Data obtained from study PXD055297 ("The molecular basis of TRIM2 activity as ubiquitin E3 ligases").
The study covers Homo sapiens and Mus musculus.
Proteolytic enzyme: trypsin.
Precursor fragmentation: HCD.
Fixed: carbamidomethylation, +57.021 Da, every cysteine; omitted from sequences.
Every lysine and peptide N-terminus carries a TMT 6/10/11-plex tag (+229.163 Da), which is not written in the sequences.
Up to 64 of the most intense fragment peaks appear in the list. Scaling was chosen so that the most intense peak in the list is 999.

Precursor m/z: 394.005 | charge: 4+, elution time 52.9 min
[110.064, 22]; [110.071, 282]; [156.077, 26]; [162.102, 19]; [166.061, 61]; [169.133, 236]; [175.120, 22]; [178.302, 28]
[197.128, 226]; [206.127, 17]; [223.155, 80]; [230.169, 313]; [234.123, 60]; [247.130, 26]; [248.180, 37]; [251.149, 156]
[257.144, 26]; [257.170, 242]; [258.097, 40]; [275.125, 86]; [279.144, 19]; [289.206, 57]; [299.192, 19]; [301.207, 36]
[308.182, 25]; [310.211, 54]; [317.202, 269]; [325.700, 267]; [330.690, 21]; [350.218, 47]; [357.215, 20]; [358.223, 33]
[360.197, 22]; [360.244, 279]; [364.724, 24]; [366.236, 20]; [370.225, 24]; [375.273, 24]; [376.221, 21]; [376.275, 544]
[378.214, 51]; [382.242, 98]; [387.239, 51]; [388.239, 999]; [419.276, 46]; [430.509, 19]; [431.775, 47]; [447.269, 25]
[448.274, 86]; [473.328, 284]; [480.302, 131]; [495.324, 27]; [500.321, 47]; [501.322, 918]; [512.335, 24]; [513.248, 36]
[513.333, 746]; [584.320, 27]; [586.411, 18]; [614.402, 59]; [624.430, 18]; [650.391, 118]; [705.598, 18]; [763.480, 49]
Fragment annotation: 376.275 y1 +K | 513.333 y2 +H | 257.170 y2++ | 650.391 y3 +H | 325.700 y3++ | 763.480 y4 +L | 382.242 y4++ | 431.775 y5++ +V | 480.302 y6++ +P | 317.202 b1 +S | 388.239 b2 +A | 501.322 b3 +L | 614.402 b4 +L | 495.324 y2-H2O | 370.225 b2-H2O | 289.206 a1 | 360.244 a2 | 473.328 a3 | 586.411 a4 | 169.133 PV-CO internal | 197.128 PV internal | 223.155 LH-CO internal | 247.130 HH-CO internal | 251.149 LH internal | 275.125 HH internal | 310.211 LPV internal | 350.218 VLH internal | 447.269 PVLH internal | 110.071 imm(H) | 230.169 whole tag
Best candidate: SALLPVLHHK [0.99]
PTMs: only the fixed ones
Elemental formula: C68[13C]8H127N17[15N]2O16
Calculated monoisotopic mass: 1571.9917 Da
Share of listed intensity explained: 86%
Neutral mass: 1571.991 Da